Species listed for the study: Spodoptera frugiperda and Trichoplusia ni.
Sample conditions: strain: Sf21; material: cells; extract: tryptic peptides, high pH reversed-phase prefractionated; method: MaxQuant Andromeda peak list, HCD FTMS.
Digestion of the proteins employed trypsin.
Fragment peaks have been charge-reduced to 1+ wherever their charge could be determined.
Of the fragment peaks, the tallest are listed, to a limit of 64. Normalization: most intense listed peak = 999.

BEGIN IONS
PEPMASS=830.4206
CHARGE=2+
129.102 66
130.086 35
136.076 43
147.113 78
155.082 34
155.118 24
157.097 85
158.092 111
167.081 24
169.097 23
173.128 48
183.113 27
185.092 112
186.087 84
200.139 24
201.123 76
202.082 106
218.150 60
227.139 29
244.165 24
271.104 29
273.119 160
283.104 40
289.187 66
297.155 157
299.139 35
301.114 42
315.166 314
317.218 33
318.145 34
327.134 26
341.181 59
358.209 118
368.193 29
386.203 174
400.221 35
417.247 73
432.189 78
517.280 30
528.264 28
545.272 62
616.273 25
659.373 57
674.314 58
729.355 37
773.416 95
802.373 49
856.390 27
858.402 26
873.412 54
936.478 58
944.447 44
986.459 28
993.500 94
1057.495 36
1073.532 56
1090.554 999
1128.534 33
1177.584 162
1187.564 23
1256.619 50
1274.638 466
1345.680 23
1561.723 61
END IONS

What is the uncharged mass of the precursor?
Applying (m/z − 1.00728) × 2 yields 1658.827 Da.

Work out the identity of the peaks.
129.102: y1-18, 130.086: y1-17, 136.076: imm(Y), 147.113: y1, 155.082: int(PG), 157.097: int(PS-28), 158.092: int(NA-28), 167.081: int(PS-18), 169.097: int(AP), 173.128: a2, 183.113: b2-18, 185.092: int(PS), 186.087: int(NA), 200.139: y2-18, 201.123: b2, 202.082: int(SN), 218.150: y2, 273.119: int(SNA), 289.187: y3, 297.155: b3-18, 315.166: b3, 318.145: int(PGY), 358.209: a4, 368.193: b4-18, 386.203: b4, 400.221: y4-17, 417.247: y4, 432.189: int(PGYN), 545.272: int(PGYNI), 616.273: int(PSPGYN), 659.373: y6, 674.314: int(PGYNIE), 773.416: y7, 936.478: y8, 993.500: y9, 1073.532: y10-17, 1090.554: y10, 1177.584: y11, 1256.619: y12-18, 1274.638: y12, 1345.680: y13

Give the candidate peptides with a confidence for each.
LSNAPSPGYNIEQAAK - high, 99%

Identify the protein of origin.
N(6)-L-threonylcarbamoyladenine synthase (SFRICE_000889, A0A2H1VA26, Spodoptera frugiperda), residues 170 to 185 (shared; other genes: 1).

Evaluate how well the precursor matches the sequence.
By calculation the m/z is 830.4205, which means an error of +0.1 ppm.

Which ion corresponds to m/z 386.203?
The annotation at m/z 386.203 is b4, which stands for the first 4 residues (LSNA), charge 1+.

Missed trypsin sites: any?
It has none.